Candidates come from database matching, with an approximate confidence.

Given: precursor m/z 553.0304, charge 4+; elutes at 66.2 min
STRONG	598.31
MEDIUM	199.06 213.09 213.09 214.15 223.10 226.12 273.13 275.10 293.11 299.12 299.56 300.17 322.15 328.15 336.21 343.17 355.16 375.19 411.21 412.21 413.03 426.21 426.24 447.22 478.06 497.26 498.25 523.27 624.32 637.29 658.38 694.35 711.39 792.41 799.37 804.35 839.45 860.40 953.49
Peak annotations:
- 497.26: y5
- 598.31: y6
- 711.39: y7
- 839.45: y8
- 694.35: y7-17
Proposed peptide: ESLYQSKYEELQITAGRHG
Chance of being right: 0.60
Close rivals: something else, 0.40
Precursor neutral mass: 2208.092 Da

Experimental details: Recorded for this sample: organism: adeno-associated virus (recombinant vector); material: purified recombinant AAV vector preparation. Peptides were produced with Asp-N as the protease. Spectra were acquired on timsTOF fleX MALDI-2.